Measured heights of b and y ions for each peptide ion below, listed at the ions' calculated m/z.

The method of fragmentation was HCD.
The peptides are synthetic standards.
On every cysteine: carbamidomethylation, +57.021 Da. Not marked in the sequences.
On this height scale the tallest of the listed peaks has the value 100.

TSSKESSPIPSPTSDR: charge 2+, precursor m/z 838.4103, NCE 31
175.119=13.2 = y1
377.178=1.9 = y3
404.214=7.6 = b4
533.257=24.5 = b5
575.278=17.0 = y5
620.289=11.3 = b6
662.310=7.6 = y6
700.854=13.2 = y13²⁺
707.321=18.9 = b7
744.370=11.3 = y14²⁺
759.363=100.0 = y7
787.886=5.7 = y15²⁺
804.373=3.8 = b8
872.447=5.7 = y8
917.457=20.8 = b9
969.500=100.0 = y9
1056.532=30.2 = y10
1101.542=3.8 = b11
1143.564=49.0 = y11
1272.607=32.1 = y12

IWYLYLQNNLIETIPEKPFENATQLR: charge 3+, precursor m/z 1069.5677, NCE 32
175.119=7.0 = y1
288.203=3.0 = y2
300.171=100.0 = b2
416.262=2.0 = y3
463.234=60.0 = b3
517.309=3.0 = y4
576.318=11.0 = b4
588.346=3.0 = y5
602.328=6.0 = y10²⁺
702.389=10.0 = y6
715.375=20.0 = y12²⁺
739.381=8.0 = b5
771.917=4.0 = y13²⁺
822.441=2.0 = y14²⁺
831.432=3.0 = y7
852.465=3.0 = b6
886.963=4.0 = y15²⁺
943.505=4.0 = y16²⁺
978.500=3.0 = y8
1000.047=2.0 = y17²⁺
1057.068=3.0 = y18²⁺
1075.553=47.0 = y9
1114.089=7.0 = y19²⁺
1115.101=4.0 = b18²⁺
1178.119=7.0 = y20²⁺
1203.648=11.0 = y10
1208.610=2.0 = b9
1234.661=10.0 = y21²⁺
1316.193=9.0 = y22²⁺
1321.694=1.0 = b10
1332.691=2.0 = y11
1372.734=4.0 = y23²⁺
1429.743=91.0 = y12
1454.266=4.0 = y24²⁺
1542.828=9.0 = y13
1643.875=8.0 = y14
1772.918=11.0 = y15
1886.002=5.0 = y16

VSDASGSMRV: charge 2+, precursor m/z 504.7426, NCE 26
118.086=1.0 = y1
187.108=36.0 = b2
274.187=3.0 = y2
302.135=26.0 = b3
354.179=2.0 = y7²⁺
373.172=12.0 = b4
405.228=4.0 = y3
411.692=1.0 = y8²⁺
446.203=6.0 = b9²⁺
455.208=6.0 = y9²⁺
460.204=5.0 = b5
492.260=7.0 = y4
549.281=48.0 = y5
636.313=81.0 = y6
707.350=43.0 = y7
822.377=100.0 = y8
891.399=10.0 = b9
909.409=78.0 = y9

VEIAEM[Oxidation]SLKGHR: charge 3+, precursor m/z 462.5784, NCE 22
229.118=29.0 = b2
342.202=2.0 = b3
422.727=2.0 = y7²⁺
487.248=5.0 = y8²⁺
522.766=30.0 = y9²⁺
579.308=100.0 = y10²⁺
643.830=23.0 = y11²⁺

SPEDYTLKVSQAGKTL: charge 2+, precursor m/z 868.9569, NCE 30
185.092=42.0 = b2
233.150=19.0 = y2
314.135=34.0 = b3
361.245=21.0 = y3
418.266=27.0 = y4
429.162=82.0 = b4
489.303=22.0 = y5
592.225=32.0 = b5
617.362=7.0 = y6
654.880=8.0 = y12²⁺
660.328=5.0 = b12²⁺
688.838=6.0 = b13²⁺
693.273=28.0 = b6
704.394=45.0 = y7
712.393=13.0 = y13²⁺
752.886=43.0 = b14²⁺
776.914=9.0 = y14²⁺
803.410=100.0 = b15²⁺
806.357=22.0 = b7
825.441=33.0 = y15²⁺
931.557=42.0 = y9
934.452=13.0 = b8
1033.520=42.0 = b9
1044.641=28.0 = y10
1120.552=11.0 = b10
1145.689=35.0 = y11
1248.611=9.0 = b11
1308.752=17.0 = y12
1319.648=18.0 = b12
1376.669=14.0 = b13
1423.779=16.0 = y13
1552.822=6.0 = y14

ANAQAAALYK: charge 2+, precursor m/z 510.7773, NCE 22
147.113=14.0 = y1
186.087=100.0 = b2
257.124=57.0 = b3
310.176=22.0 = y2
382.719=5.0 = y7²⁺
385.183=16.0 = b4
418.237=34.0 = y8²⁺
423.260=12.0 = y3
456.220=9.0 = b5
475.259=21.0 = y9²⁺
494.297=17.0 = y4
527.257=4.0 = b6
565.334=40.0 = y5
598.294=3.0 = b7
636.372=93.0 = y6
711.378=3.0 = b8
764.430=45.0 = y7
835.467=69.0 = y8
874.442=2.0 = b9
949.510=2.0 = y9

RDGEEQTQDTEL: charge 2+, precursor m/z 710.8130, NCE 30
132.102=15.0 = y1
261.145=19.0 = y2
358.154=6.0 = b6²⁺
362.192=10.0 = y3
408.678=13.0 = b7²⁺
458.199=22.0 = b4
472.707=9.0 = b8²⁺
530.221=21.0 = b9²⁺
580.744=48.0 = b10²⁺
587.242=42.0 = b5
715.301=100.0 = b6
816.348=66.0 = b7
944.407=79.0 = b8
1059.434=75.0 = b9
1160.481=47.0 = b10
1289.524=29.0 = b11

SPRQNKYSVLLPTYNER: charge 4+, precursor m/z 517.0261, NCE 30
175.119=20.0 = y1
185.092=2.0 = b2
291.138=3.0 = y4²⁺
304.162=6.0 = y2
341.193=6.0 = b3
354.189=1.0 = b9³⁺
356.198=7.0 = b6²⁺
390.188=100.0 = y6²⁺
418.204=26.0 = y3
437.730=16.0 = b7²⁺
446.730=2.0 = y7²⁺
469.252=4.0 = b4
481.246=11.0 = b8²⁺
495.612=1.0 = b13³⁺
530.780=67.0 = b9²⁺
581.268=57.0 = y4
583.295=19.0 = b5
587.322=98.0 = b10²⁺
643.864=36.0 = b11²⁺
682.315=56.0 = y5
711.390=15.0 = b6
742.915=2.0 = b13²⁺
779.368=83.0 = y6
874.453=10.0 = b7
892.452=2.0 = y7
961.485=2.0 = b8
989.529=2.0 = y16²⁺
1060.553=1.0 = b9
1173.637=2.0 = b10

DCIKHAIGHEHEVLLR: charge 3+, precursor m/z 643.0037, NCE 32
175.119=73.0 = y1
276.065=72.0 = b2
288.203=12.0 = y2
383.732=24.0 = y6²⁺
389.149=10.0 = b3
401.287=10.0 = y3
448.253=6.0 = y7²⁺
500.355=22.0 = y4
516.783=21.0 = y8²⁺
545.294=29.0 = y9²⁺
581.277=22.0 = b10²⁺
601.836=22.0 = y10²⁺
629.398=36.0 = y5
637.354=80.0 = y11²⁺
705.884=100.0 = y12²⁺
714.328=13.0 = b12²⁺
725.340=12.0 = b6
763.862=11.0 = b13²⁺
766.457=40.0 = y6
769.931=51.0 = y13²⁺
820.404=8.0 = b14²⁺
826.473=15.0 = y14²⁺
838.424=9.0 = b7
895.500=25.0 = y7
1032.558=7.0 = y8
1089.580=16.0 = y9
1202.664=10.0 = y10

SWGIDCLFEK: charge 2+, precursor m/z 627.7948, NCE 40
147.113=31.0 = y1
274.119=100.0 = b2
276.155=28.0 = y2
331.140=37.0 = b3
423.224=93.0 = y3
536.308=29.0 = y4
559.251=17.0 = b5
696.339=40.0 = y5
811.365=47.0 = y6
924.450=12.0 = y7
981.471=86.0 = y8

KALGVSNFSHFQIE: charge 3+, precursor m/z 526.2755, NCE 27
148.060=59.0 = y1
200.139=2.0 = b2
261.145=14.0 = y2
313.223=2.0 = b3
370.245=3.0 = b4
469.313=6.0 = b5
521.277=8.0 = b10²⁺
556.345=2.0 = b6
594.812=17.0 = b11²⁺
658.841=100.0 = b12²⁺
670.388=4.0 = b7
715.383=34.0 = b13²⁺
760.362=2.0 = y6
904.489=2.0 = b9
907.431=1.0 = y7
1041.548=2.0 = b10
1188.616=2.0 = b11

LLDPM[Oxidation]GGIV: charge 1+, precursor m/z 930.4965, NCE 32
227.175=1.0 = b2
342.202=6.0 = b3
345.213=1.0 = y4
439.255=3.0 = b4
492.249=4.0 = y5
586.291=5.0 = b5
589.301=100.0 = y6
643.312=5.0 = b6
700.333=25.0 = b7
704.328=9.0 = y7
813.417=17.0 = b8

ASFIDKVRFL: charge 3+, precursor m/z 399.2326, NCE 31
132.102=8.0 = y1
159.076=13.0 = b2
279.170=3.0 = y2
331.721=7.0 = y5²⁺
389.235=25.0 = y6²⁺
435.271=17.0 = y3
445.777=30.0 = y7²⁺
519.311=27.0 = y8²⁺
534.340=33.0 = y4
562.827=30.0 = y9²⁺
662.435=39.0 = y5
777.462=100.0 = y6
890.546=34.0 = y7

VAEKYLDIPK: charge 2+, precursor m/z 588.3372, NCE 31
147.113=61.0 = y1
171.113=30.0 = b2
244.166=100.0 = y2
300.155=9.0 = b3
357.250=24.0 = y3
428.250=6.0 = b4
438.763=13.0 = y7²⁺
472.277=12.0 = y4
503.284=13.0 = y8²⁺
538.803=31.0 = y9²⁺
585.361=13.0 = y5
591.314=11.0 = b5
748.424=26.0 = y6
819.425=24.0 = b7
876.519=14.0 = y7
932.509=21.0 = b8
1005.562=15.0 = y8
1076.599=7.0 = y9